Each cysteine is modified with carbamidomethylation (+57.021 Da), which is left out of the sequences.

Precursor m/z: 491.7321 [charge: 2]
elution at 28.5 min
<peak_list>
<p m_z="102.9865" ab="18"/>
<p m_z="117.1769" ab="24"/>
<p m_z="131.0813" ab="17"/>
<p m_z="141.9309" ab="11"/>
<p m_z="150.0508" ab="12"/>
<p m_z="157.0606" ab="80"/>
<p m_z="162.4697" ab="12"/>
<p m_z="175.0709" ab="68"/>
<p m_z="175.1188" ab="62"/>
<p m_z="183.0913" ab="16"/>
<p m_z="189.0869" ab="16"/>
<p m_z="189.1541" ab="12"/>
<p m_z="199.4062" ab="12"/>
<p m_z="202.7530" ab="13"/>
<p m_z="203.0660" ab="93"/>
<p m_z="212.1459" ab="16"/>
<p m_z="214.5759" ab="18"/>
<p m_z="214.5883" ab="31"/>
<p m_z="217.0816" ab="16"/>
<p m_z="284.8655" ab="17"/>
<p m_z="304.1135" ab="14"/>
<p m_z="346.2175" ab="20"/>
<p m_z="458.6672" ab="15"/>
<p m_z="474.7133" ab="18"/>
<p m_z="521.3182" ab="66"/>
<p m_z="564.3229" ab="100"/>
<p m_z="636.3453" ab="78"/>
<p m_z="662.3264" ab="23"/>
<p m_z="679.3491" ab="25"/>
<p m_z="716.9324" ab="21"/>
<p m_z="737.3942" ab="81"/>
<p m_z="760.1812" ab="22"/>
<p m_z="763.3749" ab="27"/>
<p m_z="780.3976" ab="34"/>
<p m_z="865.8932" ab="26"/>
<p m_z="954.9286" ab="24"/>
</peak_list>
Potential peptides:
* SDTDAFK[Carbamyl]R	strong
Elemental formula: C40H63N13O16 | Cleavages seen: 5 of 7 | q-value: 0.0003 | From protein: Carnitine O-palmitoyltransferase 2, mitochondrial (Cpt2, P52825) | Protein positions: 183-190 | Protein's organism: Mus musculus | Order taken from the database: S1-D2, A5-F6
Fragment matches: 564.3229 = y(4)+ | 203.0660 = b(2)+ | 175.0709 = a(2)+ | 175.1188 = y(1)+ | 780.3976 = y(6)+ | 763.3749 = y(6)-NH3+ | 679.3491 = y(5)+ | 662.3264 = y(5)-NH3+ | 346.2175 = y(2)+ | 189.0869 = internal DT-CO | 217.0816 = internal DT | 304.1135 = b(3)+

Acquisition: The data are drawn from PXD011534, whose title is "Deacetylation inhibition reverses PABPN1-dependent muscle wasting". The sample was prepared from Mus musculus. The sample: genotype: PABPN1 knockdown (shRNA); extract: acetyl-lysine peptide enrichment. Protease: trypsin. Measurements were performed with Q Exactive as the instrument.